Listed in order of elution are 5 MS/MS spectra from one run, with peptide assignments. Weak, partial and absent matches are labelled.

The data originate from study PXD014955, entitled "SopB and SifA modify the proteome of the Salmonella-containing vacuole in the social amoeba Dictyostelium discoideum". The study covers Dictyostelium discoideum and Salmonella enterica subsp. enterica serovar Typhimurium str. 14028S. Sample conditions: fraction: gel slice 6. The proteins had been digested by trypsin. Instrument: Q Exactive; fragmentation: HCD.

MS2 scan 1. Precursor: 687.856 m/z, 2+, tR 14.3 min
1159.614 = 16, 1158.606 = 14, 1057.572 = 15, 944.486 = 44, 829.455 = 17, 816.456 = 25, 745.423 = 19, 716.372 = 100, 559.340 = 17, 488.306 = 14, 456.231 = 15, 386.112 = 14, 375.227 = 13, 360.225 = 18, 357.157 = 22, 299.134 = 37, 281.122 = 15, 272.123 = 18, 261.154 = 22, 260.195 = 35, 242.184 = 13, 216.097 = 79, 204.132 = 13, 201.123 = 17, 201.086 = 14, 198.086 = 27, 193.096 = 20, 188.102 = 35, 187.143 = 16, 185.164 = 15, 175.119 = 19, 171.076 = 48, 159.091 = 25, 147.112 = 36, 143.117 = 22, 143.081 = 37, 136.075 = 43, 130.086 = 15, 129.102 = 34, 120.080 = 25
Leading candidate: NTTIDIPC[Carbamidomethyl]VVGGK picked at isotope +1
Confidence: probable, 90%
Cleavages seen: 9 of 12
Residues the ladder does not order: N1-T2, P7-V9
Peaks accounted for:
1159.614 = 16 y11 iso1, 1158.606 = 14 y11, 1057.572 = 15 y10, 944.486 = 44 y9, 829.455 = 17 y8, 816.456 = 25 unknown, 745.423 = 19 unknown, 716.372 = 100 y7, 559.340 = 17 unknown, 488.306 = 14 unknown, 456.231 = 15 unknown, 386.112 = 14 unknown, 375.227 = 13 unknown, 360.225 = 18 y4, 357.157 = 22 internal-PC[Carbamidomethyl]V, 299.134 = 37 b3-H2O, 281.122 = 15 unknown, 272.123 = 18 unknown, 261.154 = 22 y3, 260.195 = 35 unknown, 242.184 = 13 unknown, 216.097 = 79 b2, 204.132 = 13 y2, 201.123 = 17 unknown, 201.086 = 14 unknown, 198.086 = 27 b2-H2O, 193.096 = 20 unknown, 188.102 = 35 a2, 187.143 = 16 unknown, 185.164 = 15 unknown, 175.119 = 19 unknown, 171.076 = 48 unknown, 159.091 = 25 unknown, 147.112 = 36 y1, 143.117 = 22 unknown, 143.081 = 37 unknown, 136.075 = 43 unknown, 130.086 = 15 y1-NH3, 129.102 = 34 y1-H2O, 120.080 = 25 unknown

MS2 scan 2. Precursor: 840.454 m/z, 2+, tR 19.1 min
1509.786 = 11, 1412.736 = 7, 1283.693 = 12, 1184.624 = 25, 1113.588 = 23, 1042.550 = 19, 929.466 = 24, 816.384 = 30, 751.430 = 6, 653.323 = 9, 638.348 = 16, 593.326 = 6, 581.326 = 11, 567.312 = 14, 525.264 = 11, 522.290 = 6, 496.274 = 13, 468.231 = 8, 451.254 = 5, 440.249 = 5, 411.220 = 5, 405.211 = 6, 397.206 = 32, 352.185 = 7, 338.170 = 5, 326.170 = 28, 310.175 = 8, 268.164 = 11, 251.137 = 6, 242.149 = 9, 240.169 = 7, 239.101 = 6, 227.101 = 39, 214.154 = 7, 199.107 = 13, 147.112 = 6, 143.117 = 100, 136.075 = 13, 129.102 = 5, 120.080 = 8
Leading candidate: [Carbamidomethyl]-LPEVAALIYQNTYK
Confidence: probable, 90%
Cleavages seen: 13 of 13
Residues the ladder does not order: none
Peaks accounted for:
1509.786 = 11 y13, 1412.736 = 7 y12, 1283.693 = 12 y11, 1184.624 = 25 y10, 1113.588 = 23 y9, 1042.550 = 19 y8, 929.466 = 24 y7, 816.384 = 30 y6, 751.430 = 6 b7, 653.323 = 9 y5, 638.348 = 16 b6, 593.326 = 6 unknown, 581.326 = 11 internal-PEVAAL, 567.312 = 14 b5, 525.264 = 11 y4, 522.290 = 6 unknown, 496.274 = 13 b4, 468.231 = 8 unknown, 451.254 = 5 unknown, 440.249 = 5 unknown, 411.220 = 5 y3, 405.211 = 6 internal-IYQ, 397.206 = 32 b3, 352.185 = 7 unknown, 338.170 = 5 unknown, 326.170 = 28 internal-PEV, 310.175 = 8 y2, 268.164 = 11 b2, 251.137 = 6 unknown, 242.149 = 9 internal-VAA, 240.169 = 7 a2, 239.101 = 6 unknown, 227.101 = 39 internal-PE, 214.154 = 7 unknown, 199.107 = 13 internal-PE-CO, 147.112 = 6 y1, 143.117 = 100 a1, 136.075 = 13 Y immonium, 129.102 = 5 y1-H2O, 120.080 = 8 unknown

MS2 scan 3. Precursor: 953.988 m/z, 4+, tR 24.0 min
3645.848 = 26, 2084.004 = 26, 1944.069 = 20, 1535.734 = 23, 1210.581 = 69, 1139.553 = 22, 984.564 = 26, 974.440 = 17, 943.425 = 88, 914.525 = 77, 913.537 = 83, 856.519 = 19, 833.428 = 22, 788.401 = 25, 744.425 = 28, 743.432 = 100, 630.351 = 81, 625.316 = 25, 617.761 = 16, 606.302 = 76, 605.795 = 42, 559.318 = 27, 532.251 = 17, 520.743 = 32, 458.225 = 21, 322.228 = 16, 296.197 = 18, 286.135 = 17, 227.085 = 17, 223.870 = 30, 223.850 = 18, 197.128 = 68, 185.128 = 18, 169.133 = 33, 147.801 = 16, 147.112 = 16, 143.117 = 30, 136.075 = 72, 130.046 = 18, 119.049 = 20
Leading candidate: DQEIKEEAPVAIEDLSNPVVVDSYN[Deamidated]AAGIIANNAIK picked at isotope +2
Confidence: possible, 55%
Next best: DQEIKEEAPVAIEDLSN[Deamidated]PVVVDSYNAAGIIANNAIK picked at isotope +2 (unlikely, 35%)
Peaks accounted for for the leading candidate:
3645.848 = 26 unknown, 2084.004 = 26 unknown, 1944.069 = 20 unknown, 1535.734 = 23 unknown, 1210.581 = 69 b11, 1139.553 = 22 b10, 984.564 = 26 y10, 974.440 = 17 unknown, 943.425 = 88 b8, 914.525 = 77 unknown, 913.537 = 83 y9, 856.519 = 19 y8, 833.428 = 22 unknown, 788.401 = 25 unknown, 744.425 = 28 unknown, 743.432 = 100 y7, 630.351 = 81 y6, 625.316 = 25 internal-PVAIED, 617.761 = 16 unknown, 606.302 = 76 b11++ iso1, 605.795 = 42 b11++, 559.318 = 27 y5, 532.251 = 17 unknown, 520.743 = 32 b9++, 458.225 = 21 unknown, 322.228 = 16 unknown, 296.197 = 18 internal-PVV, 286.135 = 17 unknown, 227.085 = 17 unknown, 223.870 = 30 unknown, 223.850 = 18 unknown, 197.128 = 68 internal-PV, 185.128 = 18 internal-AI, 169.133 = 33 internal-PV-CO, 147.801 = 16 unknown, 147.112 = 16 y1, 143.117 = 30 unknown, 136.075 = 72 Y immonium, 130.046 = 18 unknown, 119.049 = 20 unknown

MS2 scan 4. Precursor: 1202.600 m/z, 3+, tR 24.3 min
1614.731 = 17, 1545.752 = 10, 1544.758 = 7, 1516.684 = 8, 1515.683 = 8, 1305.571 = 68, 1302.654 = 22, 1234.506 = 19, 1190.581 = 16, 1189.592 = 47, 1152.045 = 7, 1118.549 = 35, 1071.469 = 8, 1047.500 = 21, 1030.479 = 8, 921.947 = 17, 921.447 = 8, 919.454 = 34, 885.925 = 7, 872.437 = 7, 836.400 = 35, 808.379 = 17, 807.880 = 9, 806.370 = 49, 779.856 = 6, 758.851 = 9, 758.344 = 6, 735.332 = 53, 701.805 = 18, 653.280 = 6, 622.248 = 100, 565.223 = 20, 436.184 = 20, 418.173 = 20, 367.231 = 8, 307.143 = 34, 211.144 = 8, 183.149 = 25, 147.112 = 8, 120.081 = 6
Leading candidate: IYEANVDHEYAPIVGVAAFNQLAAQLALGEEC[Carbamidomethyl]K picked at isotope +2
Confidence: probable, 95%
Cleavages seen: 21 of 32
Residues the ladder does not order: I1-E9, Y10-A11, A18-F19, N20-Q21
Peaks accounted for:
1614.731 = 17 unknown, 1545.752 = 10 y14 iso1, 1544.758 = 7 y14, 1516.684 = 8 b13 iso1, 1515.683 = 8 b13, 1305.571 = 68 b11, 1302.654 = 22 y12, 1234.506 = 19 unknown, 1190.581 = 16 unknown, 1189.592 = 47 y11, 1152.045 = 7 unknown, 1118.549 = 35 y10, 1071.469 = 8 b9, 1047.500 = 21 y9, 1030.479 = 8 y9-NH3, 921.947 = 17 b17++ iso1, 921.447 = 8 b17++, 919.454 = 34 y8, 885.925 = 7 b16++, 872.437 = 7 unknown, 836.400 = 35 b15++, 808.379 = 17 b14++ iso1, 807.880 = 9 b14++, 806.370 = 49 y7, 779.856 = 6 unknown, 758.851 = 9 b13++ iso1, 758.344 = 6 b13++, 735.332 = 53 y6, 701.805 = 18 b12++, 653.280 = 6 b11++, 622.248 = 100 y5, 565.223 = 20 y4, 436.184 = 20 y3, 418.173 = 20 y3-H2O, 367.231 = 8 internal-PIVG, 307.143 = 34 y2, 211.144 = 8 internal-PI, 183.149 = 25 internal-PI-CO, 147.112 = 8 y1, 120.081 = 6 F immonium

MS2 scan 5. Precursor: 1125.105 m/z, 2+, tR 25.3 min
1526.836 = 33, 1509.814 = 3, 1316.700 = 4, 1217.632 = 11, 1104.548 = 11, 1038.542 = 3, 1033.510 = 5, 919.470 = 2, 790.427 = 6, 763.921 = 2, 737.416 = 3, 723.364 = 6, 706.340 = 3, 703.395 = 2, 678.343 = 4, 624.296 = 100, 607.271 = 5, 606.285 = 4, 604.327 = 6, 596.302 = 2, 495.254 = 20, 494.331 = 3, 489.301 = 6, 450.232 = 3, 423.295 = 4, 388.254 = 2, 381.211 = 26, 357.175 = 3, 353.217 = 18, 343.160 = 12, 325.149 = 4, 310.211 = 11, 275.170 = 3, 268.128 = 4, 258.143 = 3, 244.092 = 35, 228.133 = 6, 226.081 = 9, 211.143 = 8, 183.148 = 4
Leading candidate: IN[Ammonia-loss]GINEVPLVIANESVDTLQK
Confidence: possible, 40%
Next best: INGIN[Ammonia-loss]EVPLVIANESVDTLQK (unlikely, 10%); something unlisted (possible, 50%)
Localization is not certain.
Peaks accounted for for the leading candidate:
1526.836 = 33 y14, 1509.814 = 3 y14-NH3, 1316.700 = 4 y12, 1217.632 = 11 y11, 1104.548 = 11 y10, 1038.542 = 3 unknown, 1033.510 = 5 y9, 919.470 = 2 y8, 790.427 = 6 y7, 763.921 = 2 y14++, 737.416 = 3 unknown, 723.364 = 6 b7, 706.340 = 3 b7-NH3, 703.395 = 2 y6, 678.343 = 4 unknown, 624.296 = 100 b6, 607.271 = 5 b6-NH3, 606.285 = 4 b6-H2O, 604.327 = 6 y5, 596.302 = 2 a6, 495.254 = 20 b5, 494.331 = 3 internal-PLVIA, 489.301 = 6 y4, 450.232 = 3 unknown, 423.295 = 4 internal-PLVI, 388.254 = 2 y3, 381.211 = 26 b4, 357.175 = 3 internal-INE, 353.217 = 18 a4, 343.160 = 12 internal-NEV, 325.149 = 4 internal-NEV-H2O, 310.211 = 11 internal-VPL, 275.170 = 3 y2, 268.128 = 4 b3, 258.143 = 3 y2-NH3, 244.092 = 35 internal-NE, 228.133 = 6 internal-IN, 226.081 = 9 internal-NE-H2O, 211.143 = 8 internal-PL, 183.148 = 4 internal-PL-CO